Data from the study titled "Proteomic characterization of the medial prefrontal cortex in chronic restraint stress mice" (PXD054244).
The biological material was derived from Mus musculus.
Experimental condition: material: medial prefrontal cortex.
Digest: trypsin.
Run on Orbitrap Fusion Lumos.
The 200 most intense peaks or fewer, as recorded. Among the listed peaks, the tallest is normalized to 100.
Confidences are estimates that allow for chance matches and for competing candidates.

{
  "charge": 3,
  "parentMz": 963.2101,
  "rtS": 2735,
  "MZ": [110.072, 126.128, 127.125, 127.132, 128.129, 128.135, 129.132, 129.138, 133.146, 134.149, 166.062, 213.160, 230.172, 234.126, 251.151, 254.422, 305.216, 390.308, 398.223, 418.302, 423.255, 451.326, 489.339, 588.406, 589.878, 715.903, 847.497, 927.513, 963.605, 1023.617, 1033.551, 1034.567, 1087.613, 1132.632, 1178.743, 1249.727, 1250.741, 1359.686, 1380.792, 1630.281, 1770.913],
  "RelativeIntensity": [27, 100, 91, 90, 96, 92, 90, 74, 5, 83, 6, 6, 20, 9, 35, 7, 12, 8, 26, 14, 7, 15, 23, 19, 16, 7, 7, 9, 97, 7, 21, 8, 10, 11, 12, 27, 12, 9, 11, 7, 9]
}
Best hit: (+304.21)-IAVGSDADVVIWDPDK(+304.21)M(+15.99)K(+304.21)
Est. probability: 90%
Other possibilities: -
Elemental formula: C111[13C]21H214N24[15N]6O38S
Precursor mass error: +3.5 ppm
Explained intensity: 70%
Backbone bonds with an ion: 7 of 17
Protein match: Dihydropyrimidinase-related protein 1 (Crmp1, P97427)
Location: 401-418
Species: Mus musculus
Stretches of unproven order: G4-D6, A7-D8, V10-M17
Assignments: 126.128 -> reporter ion, 127.125 -> reporter ion, 127.132 -> reporter ion, 128.129 -> reporter ion, 128.135 -> reporter ion, 129.132 -> reporter ion, 129.138 -> reporter ion, 133.146 -> reporter ion, 134.149 -> reporter ion, 305.216 -> tag ion, 390.308 -> a1, 418.302 -> b1, 451.326 -> y1, 489.339 -> b2, 588.406 -> b3, 847.497 -> b6, 1033.551 -> b8, 1132.632 -> b9, 1178.743 -> y5-CH4SO